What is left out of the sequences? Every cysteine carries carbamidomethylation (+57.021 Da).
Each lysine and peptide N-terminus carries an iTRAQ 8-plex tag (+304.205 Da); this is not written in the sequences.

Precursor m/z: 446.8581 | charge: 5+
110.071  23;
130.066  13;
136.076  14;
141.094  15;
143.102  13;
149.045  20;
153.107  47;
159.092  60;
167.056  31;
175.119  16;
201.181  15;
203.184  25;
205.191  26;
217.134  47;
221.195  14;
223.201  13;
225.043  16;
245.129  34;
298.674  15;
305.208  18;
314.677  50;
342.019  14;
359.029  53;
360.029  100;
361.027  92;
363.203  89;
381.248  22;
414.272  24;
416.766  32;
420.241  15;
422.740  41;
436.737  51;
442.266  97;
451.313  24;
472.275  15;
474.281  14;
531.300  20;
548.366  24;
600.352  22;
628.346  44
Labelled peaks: y(1) at 451.31; y(2) at 548.37; y(4)(2+) at 381.25; y(5)(2+) at 416.77; y(6)(2+) at 474.28; y(7)(2+) at 531.30; b(1) at 442.27; b(2) at 628.35; b(2)(2+) at 314.68; b(3)(2+) at 363.20; b(4)(2+) at 436.74; a(1) at 414.27; a(2) at 600.35; internal PF-CO at 217.13; internal PF at 245.13; imm. H at 110.07; imm. W at 159.09; intact tag at 305.21
Candidates:
* HWPFVVVNDAGRPK (99%)
Formula: C90[13C]14H160N28[15N]2O24
Monoisotopic mass: 2229.2632 Da
Error: -4.1 ppm
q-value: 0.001
Residues the ladder does not order: G11-R12

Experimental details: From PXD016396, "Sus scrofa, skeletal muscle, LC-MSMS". Species of origin: Sus scrofa domesticus. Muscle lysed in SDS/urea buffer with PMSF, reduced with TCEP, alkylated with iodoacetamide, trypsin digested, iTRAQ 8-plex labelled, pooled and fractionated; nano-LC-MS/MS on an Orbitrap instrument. The sample: run type: fraction series; strain: Duroc x Landrace x Large White crossbred; material: longissimus dorsi skeletal muscle; multiplexed diets: control (1.31% lysine), lysine deficiency (0.83% lysine), lysine rescue, pooled reference; fraction: 12. Peptides were produced with trypsin as the protease. How were the spectra acquired? On Orbitrap Fusion, using HCD.